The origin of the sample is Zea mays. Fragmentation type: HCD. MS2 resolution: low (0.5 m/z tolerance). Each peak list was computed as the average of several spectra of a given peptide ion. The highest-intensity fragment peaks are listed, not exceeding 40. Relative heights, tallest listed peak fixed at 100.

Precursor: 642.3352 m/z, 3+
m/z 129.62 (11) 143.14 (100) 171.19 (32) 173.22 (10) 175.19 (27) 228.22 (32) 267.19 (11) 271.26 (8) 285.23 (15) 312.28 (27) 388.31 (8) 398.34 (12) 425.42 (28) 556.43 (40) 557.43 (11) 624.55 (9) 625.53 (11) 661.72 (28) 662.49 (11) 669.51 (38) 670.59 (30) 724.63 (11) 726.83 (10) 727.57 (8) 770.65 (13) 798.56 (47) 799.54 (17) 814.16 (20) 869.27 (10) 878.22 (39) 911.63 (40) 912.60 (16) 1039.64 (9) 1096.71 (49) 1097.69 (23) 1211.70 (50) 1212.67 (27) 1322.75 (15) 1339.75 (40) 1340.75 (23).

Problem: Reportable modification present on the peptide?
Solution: Nope.

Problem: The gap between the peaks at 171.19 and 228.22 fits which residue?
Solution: Subtraction gives 57.03, which matches the residue mass of glycine (G) (57.02).

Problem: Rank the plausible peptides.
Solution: AVGASSIQDGQLEIMLHR [99%]

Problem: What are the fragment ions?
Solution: 143.14 = a2, 171.19 = b2, 175.19 = y1, 228.22 = b3, 271.26 = a4, 312.28 = y2, 425.42 = y3, 556.43 = y4, 557.43 = y4 13C, 669.51 = y5, 726.83 = y12++, 770.65 = y13++, 798.56 = y6, 799.54 = y6 13C, 814.16 = y14++, 869.27 = y16-H2O++, 878.22 = y16++, 911.63 = y7, 912.60 = y7 13C, 1039.64 = y8, 1096.71 = y9, 1097.69 = y9 13C, 1211.70 = y10, 1212.67 = y10 13C, 1322.75 = y11-NH3, 1339.75 = y11, 1340.75 = y11 13C

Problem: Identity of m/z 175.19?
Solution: m/z 175.19 is labelled y1, which refers to the last residue (R), charge 1+.